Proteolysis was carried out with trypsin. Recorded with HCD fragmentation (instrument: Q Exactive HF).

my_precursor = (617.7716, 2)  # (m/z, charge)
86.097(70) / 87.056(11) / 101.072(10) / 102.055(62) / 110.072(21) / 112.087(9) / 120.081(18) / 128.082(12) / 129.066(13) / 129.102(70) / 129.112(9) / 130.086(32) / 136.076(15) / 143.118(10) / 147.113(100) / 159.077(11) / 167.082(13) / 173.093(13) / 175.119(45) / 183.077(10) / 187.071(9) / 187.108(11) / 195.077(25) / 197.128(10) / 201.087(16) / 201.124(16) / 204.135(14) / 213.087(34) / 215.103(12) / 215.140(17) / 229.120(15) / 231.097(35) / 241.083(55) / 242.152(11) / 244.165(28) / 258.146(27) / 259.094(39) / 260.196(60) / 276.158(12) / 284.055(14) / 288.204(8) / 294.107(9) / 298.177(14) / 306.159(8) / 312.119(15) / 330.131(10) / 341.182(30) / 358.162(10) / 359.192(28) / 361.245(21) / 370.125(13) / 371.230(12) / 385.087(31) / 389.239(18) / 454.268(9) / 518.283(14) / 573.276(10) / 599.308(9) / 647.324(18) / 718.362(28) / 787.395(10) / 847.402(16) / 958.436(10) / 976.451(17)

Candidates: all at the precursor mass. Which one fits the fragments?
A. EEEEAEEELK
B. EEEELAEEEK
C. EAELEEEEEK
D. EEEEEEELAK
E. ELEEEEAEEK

EEEEAEEELK, choice A.

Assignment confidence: 99%
Fragment ions:
| m/z | ion |
|---|---|
| 86.097 | imm L/I |
| 102.055 | a1 |
| 129.102 | y1-H2O |
| 130.086 | y1-NH3 |
| 147.113 | y1 |
| 173.093 | int(EA-CO) |
| 183.077 | int(EA-H2O) |
| 201.087 | int(EA) |
| 231.097 | a2 |
| 241.083 | b2-H2O |
| 259.094 | b2 |
| 260.196 | y2 |
| 312.119 | int(EEA-H2O) |
| 330.131 | int(EEA) |
| 370.125 | b3-H2O |
| 371.230 | y3-H2O |
| 389.239 | y3 |
| 518.283 | y4 |
| 647.324 | y5 |
| 718.362 | y6 |
| 847.402 | y7 |
| 958.436 | y8-H2O |
| 976.451 | y8 |